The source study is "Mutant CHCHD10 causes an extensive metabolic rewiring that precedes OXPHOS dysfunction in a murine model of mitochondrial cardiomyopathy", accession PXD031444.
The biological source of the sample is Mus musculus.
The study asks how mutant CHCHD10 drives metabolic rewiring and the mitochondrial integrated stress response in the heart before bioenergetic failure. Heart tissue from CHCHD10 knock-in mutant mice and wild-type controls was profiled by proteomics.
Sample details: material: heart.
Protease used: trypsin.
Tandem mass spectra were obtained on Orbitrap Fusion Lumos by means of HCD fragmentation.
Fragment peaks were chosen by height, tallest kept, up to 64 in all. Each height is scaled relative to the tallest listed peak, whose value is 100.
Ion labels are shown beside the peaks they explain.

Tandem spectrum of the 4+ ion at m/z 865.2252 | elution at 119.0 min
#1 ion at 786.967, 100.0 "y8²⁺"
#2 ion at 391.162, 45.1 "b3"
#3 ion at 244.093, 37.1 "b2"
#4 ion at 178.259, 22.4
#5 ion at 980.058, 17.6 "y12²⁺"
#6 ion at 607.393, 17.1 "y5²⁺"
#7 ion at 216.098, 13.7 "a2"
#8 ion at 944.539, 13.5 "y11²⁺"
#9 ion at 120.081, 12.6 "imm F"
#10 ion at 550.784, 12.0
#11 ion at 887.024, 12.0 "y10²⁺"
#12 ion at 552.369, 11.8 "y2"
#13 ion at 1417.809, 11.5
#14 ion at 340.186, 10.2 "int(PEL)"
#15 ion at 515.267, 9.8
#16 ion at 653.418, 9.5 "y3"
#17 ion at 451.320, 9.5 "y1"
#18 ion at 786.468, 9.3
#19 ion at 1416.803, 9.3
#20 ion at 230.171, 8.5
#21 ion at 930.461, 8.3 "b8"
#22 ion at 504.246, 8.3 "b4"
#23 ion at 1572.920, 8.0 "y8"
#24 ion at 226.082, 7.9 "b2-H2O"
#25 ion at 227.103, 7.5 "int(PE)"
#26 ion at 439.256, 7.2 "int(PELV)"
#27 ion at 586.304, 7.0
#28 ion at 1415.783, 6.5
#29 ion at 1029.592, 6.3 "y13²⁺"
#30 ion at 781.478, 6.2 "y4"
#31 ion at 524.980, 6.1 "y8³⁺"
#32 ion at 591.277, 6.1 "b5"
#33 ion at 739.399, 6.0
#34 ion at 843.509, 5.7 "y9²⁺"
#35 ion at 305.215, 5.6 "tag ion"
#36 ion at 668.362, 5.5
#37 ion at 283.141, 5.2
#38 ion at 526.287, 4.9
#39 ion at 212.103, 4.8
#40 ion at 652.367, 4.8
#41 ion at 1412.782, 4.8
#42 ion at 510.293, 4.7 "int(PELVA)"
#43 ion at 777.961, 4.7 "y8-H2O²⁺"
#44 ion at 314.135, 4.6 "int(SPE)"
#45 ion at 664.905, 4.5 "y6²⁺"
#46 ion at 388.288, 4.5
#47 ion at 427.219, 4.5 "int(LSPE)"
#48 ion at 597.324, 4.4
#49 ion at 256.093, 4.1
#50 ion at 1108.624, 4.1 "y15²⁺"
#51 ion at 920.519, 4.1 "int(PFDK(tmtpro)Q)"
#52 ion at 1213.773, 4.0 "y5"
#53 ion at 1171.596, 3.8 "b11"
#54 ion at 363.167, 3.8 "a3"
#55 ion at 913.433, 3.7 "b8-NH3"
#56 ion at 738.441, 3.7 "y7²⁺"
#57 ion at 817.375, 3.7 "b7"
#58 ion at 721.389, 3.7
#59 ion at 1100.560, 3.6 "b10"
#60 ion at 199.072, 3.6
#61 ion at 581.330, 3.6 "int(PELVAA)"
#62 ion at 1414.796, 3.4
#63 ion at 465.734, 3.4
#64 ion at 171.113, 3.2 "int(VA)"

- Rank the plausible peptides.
  1) NEFLSPELVAAASAVADSLPFDK(tmtpro)QTTK(tmtpro), probability 99%

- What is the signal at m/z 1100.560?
  The peak at m/z 1100.560 belongs to b10, i.e. the first 10 residues (NEFLSPELVA), charge 1+.